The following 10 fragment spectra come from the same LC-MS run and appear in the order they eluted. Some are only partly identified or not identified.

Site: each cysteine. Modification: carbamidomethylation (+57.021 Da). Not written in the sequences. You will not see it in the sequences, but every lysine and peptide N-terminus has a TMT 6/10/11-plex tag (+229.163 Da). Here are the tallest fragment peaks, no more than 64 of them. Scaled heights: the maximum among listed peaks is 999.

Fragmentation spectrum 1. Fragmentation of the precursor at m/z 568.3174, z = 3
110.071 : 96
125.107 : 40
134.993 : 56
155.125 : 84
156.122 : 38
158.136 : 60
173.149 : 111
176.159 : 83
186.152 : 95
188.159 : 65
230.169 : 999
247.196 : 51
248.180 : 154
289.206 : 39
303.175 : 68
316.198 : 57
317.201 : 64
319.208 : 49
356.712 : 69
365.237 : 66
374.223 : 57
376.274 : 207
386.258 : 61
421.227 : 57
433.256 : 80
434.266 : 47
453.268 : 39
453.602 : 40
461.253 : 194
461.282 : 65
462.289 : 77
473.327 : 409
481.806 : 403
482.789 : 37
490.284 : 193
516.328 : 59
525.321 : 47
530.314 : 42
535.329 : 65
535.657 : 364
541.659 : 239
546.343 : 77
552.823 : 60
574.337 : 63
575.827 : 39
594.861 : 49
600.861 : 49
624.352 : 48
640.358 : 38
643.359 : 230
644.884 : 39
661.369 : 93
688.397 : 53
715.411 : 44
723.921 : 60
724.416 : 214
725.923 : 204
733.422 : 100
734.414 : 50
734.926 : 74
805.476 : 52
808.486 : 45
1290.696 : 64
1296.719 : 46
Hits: unassigned

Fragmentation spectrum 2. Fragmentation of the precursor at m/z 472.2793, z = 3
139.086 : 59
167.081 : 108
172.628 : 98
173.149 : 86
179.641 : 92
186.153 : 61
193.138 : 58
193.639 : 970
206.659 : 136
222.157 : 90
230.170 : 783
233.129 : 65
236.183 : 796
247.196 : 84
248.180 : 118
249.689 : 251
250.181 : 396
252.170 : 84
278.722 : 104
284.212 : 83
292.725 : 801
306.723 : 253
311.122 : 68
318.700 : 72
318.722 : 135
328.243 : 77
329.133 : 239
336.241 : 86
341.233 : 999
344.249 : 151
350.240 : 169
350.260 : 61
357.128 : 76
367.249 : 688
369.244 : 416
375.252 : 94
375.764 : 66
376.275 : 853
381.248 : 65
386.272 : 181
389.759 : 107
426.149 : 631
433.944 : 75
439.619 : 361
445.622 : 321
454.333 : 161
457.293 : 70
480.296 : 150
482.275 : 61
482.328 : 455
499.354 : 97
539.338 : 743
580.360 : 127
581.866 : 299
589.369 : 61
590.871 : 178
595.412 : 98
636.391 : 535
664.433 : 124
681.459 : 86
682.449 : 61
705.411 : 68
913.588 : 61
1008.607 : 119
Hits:
* RLIS(ph)PYK, about even
Assignments:
139.086 : 59 ?
167.081 : 108 ?
172.628 : 98 ?
173.149 : 86 ?
179.641 : 92 ?
186.153 : 61 ?
193.138 : 58 ?
193.639 : 970 b(1)(2+)
206.659 : 136 ?
222.157 : 90 ?
230.170 : 783 whole tag
233.129 : 65 ?
236.183 : 796 ?
247.196 : 84 ?
248.180 : 118 ?
249.689 : 251 ?
250.181 : 396 b(2)(2+)
252.170 : 84 ?
278.722 : 104 ?
284.212 : 83 ?
292.725 : 801 ?
306.723 : 253 b(3)(2+)
311.122 : 68 ?
318.700 : 72 y(3)(2+)
318.722 : 135 ?
328.243 : 77 ?
329.133 : 239 ?
336.241 : 86 ?
341.233 : 999 b(4)-98(2+)
344.249 : 151 ?
350.240 : 169 ?
350.260 : 61 ?
357.128 : 76 ?
367.249 : 688 ?
369.244 : 416 ?
375.252 : 94 ?
375.764 : 66 ?
376.275 : 853 y(1)
381.248 : 65 ?
386.272 : 181 b(1)
389.759 : 107 b(5)-98(2+)
426.149 : 631 ?
433.944 : 75 ?
439.619 : 361 prec-98(3+)
445.622 : 321 ?
454.333 : 161 ?
457.293 : 70 ?
480.296 : 150 ?
482.275 : 61 ?
482.328 : 455 b(2)-17
499.354 : 97 b(2)
539.338 : 743 y(2)
580.360 : 127 ?
581.866 : 299 ?
589.369 : 61 ?
590.871 : 178 ?
595.412 : 98 b(3)-17
636.391 : 535 y(3)
664.433 : 124 ?
681.459 : 86 b(4)-98
682.449 : 61 ?
705.411 : 68 y(4)-98
913.588 : 61 ?
1008.607 : 119 ?

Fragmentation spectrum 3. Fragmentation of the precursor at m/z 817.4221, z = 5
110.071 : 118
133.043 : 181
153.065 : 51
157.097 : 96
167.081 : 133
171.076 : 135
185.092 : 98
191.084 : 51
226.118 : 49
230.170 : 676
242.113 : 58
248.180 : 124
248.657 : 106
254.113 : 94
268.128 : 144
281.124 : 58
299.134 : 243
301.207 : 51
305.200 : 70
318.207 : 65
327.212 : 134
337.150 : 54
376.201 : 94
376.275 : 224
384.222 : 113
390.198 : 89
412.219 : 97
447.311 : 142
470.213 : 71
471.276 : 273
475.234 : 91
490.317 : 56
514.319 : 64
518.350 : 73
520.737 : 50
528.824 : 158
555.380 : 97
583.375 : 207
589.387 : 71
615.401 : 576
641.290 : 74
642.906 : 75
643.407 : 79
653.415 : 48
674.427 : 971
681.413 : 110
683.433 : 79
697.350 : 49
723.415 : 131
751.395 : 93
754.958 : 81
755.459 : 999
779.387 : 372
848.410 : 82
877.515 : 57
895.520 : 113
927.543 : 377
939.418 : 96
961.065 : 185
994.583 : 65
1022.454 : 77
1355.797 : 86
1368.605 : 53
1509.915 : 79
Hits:
* ATS(ph)PLCTSTASMVSSSPSTPSNIPQKPSQPAAK, more likely than not
* AT(ph)SPLCTSTASMVSSSPSTPSNIPQKPSQPAAK, less likely
Too few site-determining ions to place the modification firmly.
Assignments, taking the likeliest candidate:
110.071 : 118 ?
133.043 : 181 Imm-C(cam)
153.065 : 51 ?
157.097 : 96 ?
167.081 : 133 ?
171.076 : 135 ?
185.092 : 98 ?
191.084 : 51 ?
226.118 : 49 ?
230.170 : 676 whole tag
242.113 : 58 ?
248.180 : 124 ?
248.657 : 106 ?
254.113 : 94 ?
268.128 : 144 ?
281.124 : 58 int. PSN-18
299.134 : 243 int. PSN
301.207 : 51 b(1)
305.200 : 70 ?
318.207 : 65 ?
327.212 : 134 ?
337.150 : 54 ?
376.201 : 94 ?
376.275 : 224 y(1)
384.222 : 113 ?
390.198 : 89 ?
412.219 : 97 int. PSNI
447.311 : 142 y(2)
470.213 : 71 ?
471.276 : 273 b(3)-98
475.234 : 91 ?
490.317 : 56 ?
514.319 : 64 ?
518.350 : 73 y(3)
520.737 : 50 ?
528.824 : 158 ?
555.380 : 97 ?
583.375 : 207 int. PQK
589.387 : 71 ?
615.401 : 576 y(4)
641.290 : 74 ?
642.906 : 75 y(8)(2+)
643.407 : 79 y(8)(2+) iso1
653.415 : 48 ?
674.427 : 971 ?
681.413 : 110 b(5)-98
683.433 : 79 ?
697.350 : 49 ?
723.415 : 131 ?
751.395 : 93 a(5)
754.958 : 81 ?
755.459 : 999 y(10)(2+)
779.387 : 372 b(5)
848.410 : 82 ?
877.515 : 57 ?
895.520 : 113 int. PQKPSQ
927.543 : 377 y(7)
939.418 : 96 b(6)
961.065 : 185 y(14)(2+)
994.583 : 65 ?
1022.454 : 77 b(7)-18
1355.797 : 86 ?
1368.605 : 53 b(11)-18
1509.915 : 79 y(10)

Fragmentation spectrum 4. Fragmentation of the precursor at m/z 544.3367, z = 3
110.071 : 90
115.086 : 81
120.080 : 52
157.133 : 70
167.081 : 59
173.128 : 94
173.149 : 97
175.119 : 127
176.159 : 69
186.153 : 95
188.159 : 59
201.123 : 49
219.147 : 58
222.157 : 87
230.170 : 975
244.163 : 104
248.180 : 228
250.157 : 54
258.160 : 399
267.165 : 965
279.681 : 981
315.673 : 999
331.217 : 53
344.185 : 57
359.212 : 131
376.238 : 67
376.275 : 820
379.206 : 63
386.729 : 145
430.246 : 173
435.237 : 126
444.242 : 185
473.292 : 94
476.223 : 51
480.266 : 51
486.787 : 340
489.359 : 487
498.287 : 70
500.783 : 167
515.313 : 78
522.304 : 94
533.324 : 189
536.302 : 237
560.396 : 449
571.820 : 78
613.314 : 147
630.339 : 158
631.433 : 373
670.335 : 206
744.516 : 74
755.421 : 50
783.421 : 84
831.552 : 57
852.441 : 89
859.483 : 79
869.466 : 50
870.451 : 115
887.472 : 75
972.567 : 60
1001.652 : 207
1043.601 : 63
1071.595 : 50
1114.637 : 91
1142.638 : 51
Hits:
* ERDARTLLAK, less likely
Assignments:
110.071 : 90 ?
115.086 : 81 ?
120.080 : 52 ?
157.133 : 70 ?
167.081 : 59 ?
173.128 : 94 ?
173.149 : 97 ?
175.119 : 127 ?
176.159 : 69 ?
186.153 : 95 ?
188.159 : 59 ?
201.123 : 49 ?
219.147 : 58 ?
222.157 : 87 ?
230.170 : 975 whole tag
244.163 : 104 ?
248.180 : 228 ?
250.157 : 54 ?
258.160 : 399 b(2)(2+)
267.165 : 965 ?
279.681 : 981 ?
315.673 : 999 b(3)(2+)
331.217 : 53 a(1)
344.185 : 57 ?
359.212 : 131 b(1)
376.238 : 67 ?
376.275 : 820 y(1)
379.206 : 63 ?
386.729 : 145 ?
430.246 : 173 ?
435.237 : 126 ?
444.242 : 185 ?
473.292 : 94 ?
476.223 : 51 ?
480.266 : 51 ?
486.787 : 340 ?
489.359 : 487 ?
498.287 : 70 b(2)-17
500.783 : 167 ?
515.313 : 78 b(2)
522.304 : 94 ?
533.324 : 189 ?
536.302 : 237 b(7)(2+)
560.396 : 449 y(3)
571.820 : 78 ?
613.314 : 147 b(3)-17
630.339 : 158 b(3)
631.433 : 373 ?
670.335 : 206 ?
744.516 : 74 ?
755.421 : 50 ?
783.421 : 84 ?
831.552 : 57 ?
852.441 : 89 ?
859.483 : 79 ?
869.466 : 50 ?
870.451 : 115 ?
887.472 : 75 ?
972.567 : 60 ?
1001.652 : 207 ?
1043.601 : 63 ?
1071.595 : 50 ?
1114.637 : 91 ?
1142.638 : 51 ?

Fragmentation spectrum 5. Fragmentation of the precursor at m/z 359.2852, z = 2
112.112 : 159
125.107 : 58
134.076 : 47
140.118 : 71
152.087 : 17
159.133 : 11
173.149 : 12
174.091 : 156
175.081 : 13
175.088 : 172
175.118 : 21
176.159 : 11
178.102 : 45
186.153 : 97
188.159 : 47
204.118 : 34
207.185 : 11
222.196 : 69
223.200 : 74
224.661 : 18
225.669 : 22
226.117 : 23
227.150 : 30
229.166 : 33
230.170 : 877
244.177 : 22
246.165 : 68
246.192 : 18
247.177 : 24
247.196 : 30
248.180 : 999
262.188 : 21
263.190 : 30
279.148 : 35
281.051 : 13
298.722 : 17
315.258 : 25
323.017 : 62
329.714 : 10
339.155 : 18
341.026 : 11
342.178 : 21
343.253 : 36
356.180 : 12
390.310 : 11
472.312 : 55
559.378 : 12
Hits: no confident match

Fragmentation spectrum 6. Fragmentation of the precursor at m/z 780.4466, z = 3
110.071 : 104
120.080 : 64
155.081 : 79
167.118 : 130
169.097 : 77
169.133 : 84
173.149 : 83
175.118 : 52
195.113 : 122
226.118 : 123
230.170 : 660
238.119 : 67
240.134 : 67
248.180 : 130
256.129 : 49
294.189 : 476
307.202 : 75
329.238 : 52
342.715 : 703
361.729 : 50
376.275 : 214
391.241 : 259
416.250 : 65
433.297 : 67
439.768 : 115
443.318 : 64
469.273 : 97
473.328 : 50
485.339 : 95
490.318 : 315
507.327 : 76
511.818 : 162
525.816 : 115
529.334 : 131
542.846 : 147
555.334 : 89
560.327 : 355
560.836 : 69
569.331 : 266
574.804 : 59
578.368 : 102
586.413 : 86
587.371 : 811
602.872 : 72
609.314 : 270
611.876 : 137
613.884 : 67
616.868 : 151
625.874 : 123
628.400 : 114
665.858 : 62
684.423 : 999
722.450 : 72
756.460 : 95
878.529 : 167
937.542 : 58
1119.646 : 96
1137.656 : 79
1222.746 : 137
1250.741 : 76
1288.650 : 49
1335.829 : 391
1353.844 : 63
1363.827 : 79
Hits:
* VRPAS(ph)TGGLSLLPPPPGGK, highly likely
* VRPAST(ph)GGLSLLPPPPGGK, less likely
Too few site-determining ions to place the modification firmly.
Assignments, taking the likeliest candidate:
110.071 : 104 ?
120.080 : 64 ?
155.081 : 79 int. PG
167.118 : 130 int. PP-28
169.097 : 77 int. PA
169.133 : 84 ?
173.149 : 83 ?
175.118 : 52 ?
195.113 : 122 int. PP
226.118 : 123 ?
230.170 : 660 whole tag
238.119 : 67 ?
240.134 : 67 ?
248.180 : 130 ?
256.129 : 49 ?
294.189 : 476 y(4)(2+)
307.202 : 75 ?
329.238 : 52 b(1)
342.715 : 703 y(5)(2+)
361.729 : 50 b(5)-98(2+)
376.275 : 214 y(1)
391.241 : 259 y(6)(2+)
416.250 : 65 ?
433.297 : 67 y(2)
439.768 : 115 y(7)(2+)
443.318 : 64 ?
469.273 : 97 b(8)-98(2+)
473.328 : 50 ?
485.339 : 95 b(2)
490.318 : 315 y(3)
507.327 : 76 ?
511.818 : 162 ?
525.816 : 115 b(9)-98(2+)
529.334 : 131 ?
542.846 : 147 ?
555.334 : 89 ?
560.327 : 355 ?
560.836 : 69 ?
569.331 : 266 b(10)-98(2+)
574.804 : 59 b(9)(2+)
578.368 : 102 ?
586.413 : 86 ?
587.371 : 811 y(4)
602.872 : 72 ?
609.314 : 270 b(10)-18(2+)
611.876 : 137 ?
613.884 : 67 ?
616.868 : 151 ?
625.874 : 123 b(11)-98(2+)
628.400 : 114 ?
665.858 : 62 b(11)-18(2+)
684.423 : 999 y(5)
722.450 : 72 b(5)-98
756.460 : 95 ?
878.529 : 167 y(7)
937.542 : 58 b(8)-98
1119.646 : 96 ?
1137.656 : 79 b(10)-98
1222.746 : 137 ?
1250.741 : 76 b(11)-98
1288.650 : 49 ?
1335.829 : 391 ?
1353.844 : 63 ?
1363.827 : 79 b(12)-98

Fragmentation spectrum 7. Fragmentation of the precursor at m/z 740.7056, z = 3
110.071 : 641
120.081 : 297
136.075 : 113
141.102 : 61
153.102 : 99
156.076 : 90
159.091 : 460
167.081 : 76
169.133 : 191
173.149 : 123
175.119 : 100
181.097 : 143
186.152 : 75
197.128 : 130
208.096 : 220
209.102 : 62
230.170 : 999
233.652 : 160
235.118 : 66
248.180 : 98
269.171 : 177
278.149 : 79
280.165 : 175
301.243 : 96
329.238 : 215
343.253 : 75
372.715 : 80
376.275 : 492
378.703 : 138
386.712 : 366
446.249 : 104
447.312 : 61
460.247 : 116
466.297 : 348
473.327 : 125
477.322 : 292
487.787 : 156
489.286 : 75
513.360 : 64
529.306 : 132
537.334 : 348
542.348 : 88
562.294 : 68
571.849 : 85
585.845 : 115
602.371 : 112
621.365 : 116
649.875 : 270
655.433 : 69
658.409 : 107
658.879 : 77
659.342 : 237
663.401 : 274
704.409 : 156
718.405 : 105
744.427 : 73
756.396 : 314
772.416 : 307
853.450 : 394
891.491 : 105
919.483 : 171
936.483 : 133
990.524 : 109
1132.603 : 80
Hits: none found

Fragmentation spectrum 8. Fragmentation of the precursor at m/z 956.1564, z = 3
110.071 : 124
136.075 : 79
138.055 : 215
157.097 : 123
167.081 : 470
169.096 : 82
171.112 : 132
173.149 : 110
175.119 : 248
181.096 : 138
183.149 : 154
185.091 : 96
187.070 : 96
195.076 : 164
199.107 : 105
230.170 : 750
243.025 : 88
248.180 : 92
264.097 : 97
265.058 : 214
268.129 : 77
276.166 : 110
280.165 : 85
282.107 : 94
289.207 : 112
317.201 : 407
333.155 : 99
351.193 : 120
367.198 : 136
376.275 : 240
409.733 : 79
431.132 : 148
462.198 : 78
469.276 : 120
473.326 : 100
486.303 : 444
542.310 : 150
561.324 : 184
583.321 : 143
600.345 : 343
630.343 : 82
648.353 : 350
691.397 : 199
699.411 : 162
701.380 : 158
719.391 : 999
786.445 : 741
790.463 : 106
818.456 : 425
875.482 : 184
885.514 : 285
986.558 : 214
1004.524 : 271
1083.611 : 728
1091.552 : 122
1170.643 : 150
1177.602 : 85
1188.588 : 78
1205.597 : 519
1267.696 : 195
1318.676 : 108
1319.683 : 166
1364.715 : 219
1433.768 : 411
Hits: none found

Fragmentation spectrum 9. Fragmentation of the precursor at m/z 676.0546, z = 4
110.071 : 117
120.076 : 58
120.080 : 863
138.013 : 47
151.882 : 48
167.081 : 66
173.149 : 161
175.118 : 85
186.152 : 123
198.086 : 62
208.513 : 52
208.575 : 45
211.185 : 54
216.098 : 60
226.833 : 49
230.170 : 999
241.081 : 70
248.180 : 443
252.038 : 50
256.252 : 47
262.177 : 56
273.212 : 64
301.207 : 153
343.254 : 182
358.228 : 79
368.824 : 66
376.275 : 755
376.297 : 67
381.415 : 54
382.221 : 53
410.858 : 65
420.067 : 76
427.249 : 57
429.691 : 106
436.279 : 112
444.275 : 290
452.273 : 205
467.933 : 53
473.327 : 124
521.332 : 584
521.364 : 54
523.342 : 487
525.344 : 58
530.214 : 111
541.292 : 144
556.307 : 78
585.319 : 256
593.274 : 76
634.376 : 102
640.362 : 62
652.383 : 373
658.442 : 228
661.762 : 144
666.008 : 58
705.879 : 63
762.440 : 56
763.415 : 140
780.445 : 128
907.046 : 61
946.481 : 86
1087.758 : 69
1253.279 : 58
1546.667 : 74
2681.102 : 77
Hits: unknown

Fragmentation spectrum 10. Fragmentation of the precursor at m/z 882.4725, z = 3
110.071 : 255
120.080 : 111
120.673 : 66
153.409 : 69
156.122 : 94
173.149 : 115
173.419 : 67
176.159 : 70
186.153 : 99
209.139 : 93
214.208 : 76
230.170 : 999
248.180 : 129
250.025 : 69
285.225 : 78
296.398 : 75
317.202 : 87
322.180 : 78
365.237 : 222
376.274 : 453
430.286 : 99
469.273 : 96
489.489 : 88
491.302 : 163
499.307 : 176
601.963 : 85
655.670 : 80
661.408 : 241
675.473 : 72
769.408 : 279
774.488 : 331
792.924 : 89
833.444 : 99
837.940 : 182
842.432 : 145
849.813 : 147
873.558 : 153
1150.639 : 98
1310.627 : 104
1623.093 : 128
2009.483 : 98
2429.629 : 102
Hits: no reliable match

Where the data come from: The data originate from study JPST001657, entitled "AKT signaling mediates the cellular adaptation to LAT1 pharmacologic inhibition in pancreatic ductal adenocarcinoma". Source organism: Homo sapiens. Digestion enzyme: trypsin. For these measurements the instrument was Q Exactive.